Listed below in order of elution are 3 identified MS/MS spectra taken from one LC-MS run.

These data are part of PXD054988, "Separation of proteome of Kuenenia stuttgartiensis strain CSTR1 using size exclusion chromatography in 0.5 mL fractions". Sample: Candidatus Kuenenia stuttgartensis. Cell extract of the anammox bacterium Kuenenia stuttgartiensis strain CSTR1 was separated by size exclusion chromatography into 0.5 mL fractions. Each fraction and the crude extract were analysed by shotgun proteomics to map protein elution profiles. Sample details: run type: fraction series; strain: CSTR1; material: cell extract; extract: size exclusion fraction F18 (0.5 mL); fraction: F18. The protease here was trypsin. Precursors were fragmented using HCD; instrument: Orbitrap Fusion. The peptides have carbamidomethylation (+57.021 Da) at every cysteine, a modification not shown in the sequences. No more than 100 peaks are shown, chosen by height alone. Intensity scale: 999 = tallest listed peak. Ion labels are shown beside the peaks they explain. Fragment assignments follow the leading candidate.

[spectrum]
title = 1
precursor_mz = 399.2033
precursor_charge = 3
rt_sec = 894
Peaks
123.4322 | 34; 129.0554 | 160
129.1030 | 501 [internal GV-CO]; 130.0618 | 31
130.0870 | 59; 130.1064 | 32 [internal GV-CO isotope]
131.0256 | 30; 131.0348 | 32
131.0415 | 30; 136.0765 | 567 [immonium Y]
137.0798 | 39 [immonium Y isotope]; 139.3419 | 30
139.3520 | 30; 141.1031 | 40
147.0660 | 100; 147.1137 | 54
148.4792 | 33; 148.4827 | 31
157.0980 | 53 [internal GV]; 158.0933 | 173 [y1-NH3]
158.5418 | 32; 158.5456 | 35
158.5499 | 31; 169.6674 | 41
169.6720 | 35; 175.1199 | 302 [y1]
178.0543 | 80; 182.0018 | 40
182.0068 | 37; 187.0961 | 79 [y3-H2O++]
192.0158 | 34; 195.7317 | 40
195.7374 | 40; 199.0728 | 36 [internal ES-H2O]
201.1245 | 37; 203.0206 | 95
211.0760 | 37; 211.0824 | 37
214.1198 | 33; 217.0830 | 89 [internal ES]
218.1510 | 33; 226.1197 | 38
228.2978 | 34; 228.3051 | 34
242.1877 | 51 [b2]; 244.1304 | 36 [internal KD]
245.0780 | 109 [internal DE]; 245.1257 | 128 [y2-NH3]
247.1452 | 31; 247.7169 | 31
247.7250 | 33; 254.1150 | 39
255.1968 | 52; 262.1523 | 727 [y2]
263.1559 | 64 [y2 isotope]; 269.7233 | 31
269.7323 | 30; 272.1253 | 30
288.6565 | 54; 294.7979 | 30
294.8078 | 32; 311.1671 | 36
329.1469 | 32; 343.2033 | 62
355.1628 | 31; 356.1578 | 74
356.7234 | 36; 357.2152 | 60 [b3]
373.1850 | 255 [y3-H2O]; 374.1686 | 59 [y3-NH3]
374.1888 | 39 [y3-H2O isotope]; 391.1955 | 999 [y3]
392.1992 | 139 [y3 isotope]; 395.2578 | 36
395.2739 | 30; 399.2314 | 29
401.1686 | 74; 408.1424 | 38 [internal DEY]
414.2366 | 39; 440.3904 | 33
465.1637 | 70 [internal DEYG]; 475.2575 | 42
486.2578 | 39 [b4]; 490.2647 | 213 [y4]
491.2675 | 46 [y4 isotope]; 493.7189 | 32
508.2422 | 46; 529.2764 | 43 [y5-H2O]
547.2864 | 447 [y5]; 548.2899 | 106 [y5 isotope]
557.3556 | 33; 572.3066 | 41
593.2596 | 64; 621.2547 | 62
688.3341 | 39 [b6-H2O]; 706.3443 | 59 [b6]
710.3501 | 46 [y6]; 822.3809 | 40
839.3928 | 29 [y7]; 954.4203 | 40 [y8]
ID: LKDEYGVESR
Match confidence: secure, 99%
Precursor error: +0.0 ppm

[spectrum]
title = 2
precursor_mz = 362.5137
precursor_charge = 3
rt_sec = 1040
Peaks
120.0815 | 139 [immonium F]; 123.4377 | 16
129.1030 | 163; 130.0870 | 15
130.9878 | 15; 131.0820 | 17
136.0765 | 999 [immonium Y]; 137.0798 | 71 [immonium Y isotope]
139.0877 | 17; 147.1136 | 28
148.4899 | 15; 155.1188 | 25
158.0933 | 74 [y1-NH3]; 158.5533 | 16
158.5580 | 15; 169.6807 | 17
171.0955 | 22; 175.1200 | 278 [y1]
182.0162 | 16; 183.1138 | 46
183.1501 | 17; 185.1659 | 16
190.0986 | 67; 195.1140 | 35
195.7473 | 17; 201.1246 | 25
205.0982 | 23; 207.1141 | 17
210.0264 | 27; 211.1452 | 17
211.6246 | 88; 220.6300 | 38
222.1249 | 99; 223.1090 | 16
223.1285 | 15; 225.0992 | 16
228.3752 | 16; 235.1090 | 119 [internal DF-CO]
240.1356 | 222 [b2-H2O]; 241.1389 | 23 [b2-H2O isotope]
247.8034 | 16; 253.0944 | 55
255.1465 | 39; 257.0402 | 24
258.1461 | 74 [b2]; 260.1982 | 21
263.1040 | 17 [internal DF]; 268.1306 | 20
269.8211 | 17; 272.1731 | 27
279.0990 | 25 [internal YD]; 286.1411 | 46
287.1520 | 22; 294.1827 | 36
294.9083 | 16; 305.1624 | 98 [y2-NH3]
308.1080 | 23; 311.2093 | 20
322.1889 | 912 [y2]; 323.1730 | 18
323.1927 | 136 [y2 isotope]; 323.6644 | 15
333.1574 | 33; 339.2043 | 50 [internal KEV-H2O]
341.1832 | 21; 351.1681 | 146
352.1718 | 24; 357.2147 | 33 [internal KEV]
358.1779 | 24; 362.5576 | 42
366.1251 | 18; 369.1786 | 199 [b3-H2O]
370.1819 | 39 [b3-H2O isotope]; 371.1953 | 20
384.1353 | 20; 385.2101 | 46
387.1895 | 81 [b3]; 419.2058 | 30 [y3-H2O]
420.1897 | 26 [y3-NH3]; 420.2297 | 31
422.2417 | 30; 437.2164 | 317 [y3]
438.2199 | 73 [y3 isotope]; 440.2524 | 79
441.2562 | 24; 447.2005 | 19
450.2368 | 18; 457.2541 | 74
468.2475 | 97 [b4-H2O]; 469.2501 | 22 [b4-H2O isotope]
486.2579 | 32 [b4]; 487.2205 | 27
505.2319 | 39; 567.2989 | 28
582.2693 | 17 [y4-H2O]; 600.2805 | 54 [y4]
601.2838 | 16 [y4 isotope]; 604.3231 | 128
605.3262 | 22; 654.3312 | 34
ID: EKEVYDFR
Match confidence: secure, 99%
Precursor error: +0.3 ppm

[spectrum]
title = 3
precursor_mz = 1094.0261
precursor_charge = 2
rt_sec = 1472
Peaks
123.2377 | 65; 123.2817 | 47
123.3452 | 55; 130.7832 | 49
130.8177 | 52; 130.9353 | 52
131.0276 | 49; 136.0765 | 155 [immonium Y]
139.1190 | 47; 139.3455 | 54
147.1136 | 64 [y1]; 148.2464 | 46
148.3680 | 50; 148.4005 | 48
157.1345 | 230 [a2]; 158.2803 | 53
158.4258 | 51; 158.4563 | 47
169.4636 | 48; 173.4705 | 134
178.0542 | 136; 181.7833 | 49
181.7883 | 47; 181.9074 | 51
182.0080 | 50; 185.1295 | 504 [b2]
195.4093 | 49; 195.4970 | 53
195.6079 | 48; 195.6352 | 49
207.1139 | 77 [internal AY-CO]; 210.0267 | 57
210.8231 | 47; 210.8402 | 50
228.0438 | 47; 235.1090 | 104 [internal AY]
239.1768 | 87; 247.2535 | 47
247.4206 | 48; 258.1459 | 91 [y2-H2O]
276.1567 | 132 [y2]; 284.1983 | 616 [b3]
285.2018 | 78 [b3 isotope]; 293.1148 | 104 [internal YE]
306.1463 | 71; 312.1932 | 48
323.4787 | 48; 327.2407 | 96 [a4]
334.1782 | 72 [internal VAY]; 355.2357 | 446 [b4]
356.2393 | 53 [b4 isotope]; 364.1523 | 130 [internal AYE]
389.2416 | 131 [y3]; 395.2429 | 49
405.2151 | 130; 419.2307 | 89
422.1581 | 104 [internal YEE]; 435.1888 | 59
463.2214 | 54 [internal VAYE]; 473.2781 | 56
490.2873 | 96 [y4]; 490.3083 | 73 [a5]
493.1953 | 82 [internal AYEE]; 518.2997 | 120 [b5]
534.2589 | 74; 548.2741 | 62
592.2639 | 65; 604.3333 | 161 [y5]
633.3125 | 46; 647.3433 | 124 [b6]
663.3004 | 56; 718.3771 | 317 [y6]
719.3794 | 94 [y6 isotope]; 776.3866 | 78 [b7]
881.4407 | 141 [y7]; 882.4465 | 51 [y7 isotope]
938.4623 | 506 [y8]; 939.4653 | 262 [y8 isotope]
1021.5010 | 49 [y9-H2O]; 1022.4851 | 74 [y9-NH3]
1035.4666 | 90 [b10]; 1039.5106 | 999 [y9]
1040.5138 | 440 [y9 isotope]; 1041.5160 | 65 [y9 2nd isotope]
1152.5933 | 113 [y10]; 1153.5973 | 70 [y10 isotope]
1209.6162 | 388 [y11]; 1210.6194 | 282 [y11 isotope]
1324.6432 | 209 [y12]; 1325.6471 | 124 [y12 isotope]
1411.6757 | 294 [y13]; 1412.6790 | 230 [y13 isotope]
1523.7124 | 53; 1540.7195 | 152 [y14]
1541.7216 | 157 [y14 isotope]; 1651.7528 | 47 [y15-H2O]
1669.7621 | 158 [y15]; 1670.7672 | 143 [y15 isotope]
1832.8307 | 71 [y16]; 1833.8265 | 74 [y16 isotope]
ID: AIVAYEESDGITGYNNTLEK
Match confidence: secure, 99%
Precursor error: -0.1 ppm